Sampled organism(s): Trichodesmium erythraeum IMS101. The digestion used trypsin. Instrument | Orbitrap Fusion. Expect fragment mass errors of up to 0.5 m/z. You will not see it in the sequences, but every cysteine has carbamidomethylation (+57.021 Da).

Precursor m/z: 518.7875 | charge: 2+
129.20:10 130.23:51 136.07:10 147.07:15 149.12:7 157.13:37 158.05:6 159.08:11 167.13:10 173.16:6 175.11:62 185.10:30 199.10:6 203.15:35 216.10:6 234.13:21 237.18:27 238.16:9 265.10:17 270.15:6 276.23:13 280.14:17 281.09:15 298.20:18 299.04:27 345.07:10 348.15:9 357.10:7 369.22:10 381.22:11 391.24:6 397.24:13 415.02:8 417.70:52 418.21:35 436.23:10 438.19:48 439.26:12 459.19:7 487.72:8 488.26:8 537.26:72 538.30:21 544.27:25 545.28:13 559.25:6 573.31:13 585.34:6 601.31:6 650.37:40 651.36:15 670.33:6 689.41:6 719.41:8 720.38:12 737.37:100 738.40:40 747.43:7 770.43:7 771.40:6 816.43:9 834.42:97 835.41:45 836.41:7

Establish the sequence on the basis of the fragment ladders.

Precursor m/z 518.7875, charge 2+, neutral mass 1035.560 Da.

y ladder (C-terminus first), start = water + proton (19.018):
y1 147.07: +128.05 = K/Q
y2 234.13: +87.06 = S
y3 381.22: +147.09 = F
y4 438.19: +56.97 = G
y5 537.26: +99.07 = V
y6 650.37: +113.11 = L/I
y7 737.37: +87.00 = S
y8 834.42: +97.05 = P
Step from the final y ion to the whole peptide (MH+): 202.15 = a gap consistent with A + M, or D + S, or T + T

What the steps support is [gap 202.15]PSLVGFS(K/Q); they leave the rest open. Each L may be isoleucine.

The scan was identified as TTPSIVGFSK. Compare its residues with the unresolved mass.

TT weighs 202.095, for the gap of 202.15.
Total: 1035.560 Da calculated, 1035.560 Da from the precursor.

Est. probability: 0.99
Ions assigned:
y1: 147.07
a2: 175.11
b2-H2O: 185.10
b2: 203.15
y2-H2O: 216.10
y2: 234.13
b4-H2O or y7++: 369.22
y3: 381.22
y8++: 417.70
y4: 438.19
y4 iso1: 439.26
y9-H2O++: 459.19
y5: 537.26
y5 iso1: 538.30
y6: 650.37
y6 iso1: 651.36
y7-H2O: 719.41
y7-NH3: 720.38
y7: 737.37
y7 iso1: 738.40
y8-H2O: 816.43
y8: 834.42
y8 iso1: 835.41